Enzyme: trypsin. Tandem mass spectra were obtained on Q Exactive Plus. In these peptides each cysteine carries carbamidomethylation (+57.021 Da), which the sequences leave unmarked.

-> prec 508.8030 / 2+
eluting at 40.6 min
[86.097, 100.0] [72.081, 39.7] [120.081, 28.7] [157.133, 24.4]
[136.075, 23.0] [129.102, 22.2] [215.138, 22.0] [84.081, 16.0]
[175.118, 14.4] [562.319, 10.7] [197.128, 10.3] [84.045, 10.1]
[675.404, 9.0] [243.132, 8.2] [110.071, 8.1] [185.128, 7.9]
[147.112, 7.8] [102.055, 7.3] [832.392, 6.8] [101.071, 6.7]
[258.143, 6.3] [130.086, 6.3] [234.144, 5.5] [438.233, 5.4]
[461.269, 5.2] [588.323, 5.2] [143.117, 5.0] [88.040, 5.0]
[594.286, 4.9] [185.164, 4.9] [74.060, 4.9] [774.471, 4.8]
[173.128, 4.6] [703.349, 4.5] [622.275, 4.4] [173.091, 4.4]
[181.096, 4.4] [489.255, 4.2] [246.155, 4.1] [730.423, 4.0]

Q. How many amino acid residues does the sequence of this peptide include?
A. It has 10 residues.

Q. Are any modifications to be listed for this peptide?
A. No.

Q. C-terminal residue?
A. Lysine, K.

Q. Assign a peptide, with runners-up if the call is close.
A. {"ELVLTGGLSK": "99%"}

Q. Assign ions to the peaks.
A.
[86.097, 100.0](L/I immonium) [72.081, 39.7](V immonium) [120.081, 28.7](?) [157.133, 24.4](?)
[136.075, 23.0](?) [129.102, 22.2](y_1-H2O) [215.138, 22.0](a_2) [84.081, 16.0](K-NH3 immonium)
[175.118, 14.4](?) [562.319, 10.7](y_6) [197.128, 10.3](?) [84.045, 10.1](E-H2O immonium)
[675.404, 9.0](y_7) [243.132, 8.2](b_2) [110.071, 8.1](?) [185.128, 7.9](?)
[147.112, 7.8](y_1) [102.055, 7.3](a_1) [832.392, 6.8](?) [101.071, 6.7](?)
[258.143, 6.3](int. GLS) [130.086, 6.3](y_1-NH3) [234.144, 5.5](y_2) [438.233, 5.4](?)
[461.269, 5.2](y_5) [588.323, 5.2](?) [143.117, 5.0](?) [88.040, 5.0](?)
[594.286, 4.9](?) [185.164, 4.9](?) [74.060, 4.9](T immonium) [774.471, 4.8](y_8)
[173.128, 4.6](?) [703.349, 4.5](?) [622.275, 4.4](?) [173.091, 4.4](?)
[181.096, 4.4](?) [489.255, 4.2](?) [246.155, 4.1](?) [730.423, 4.0](?)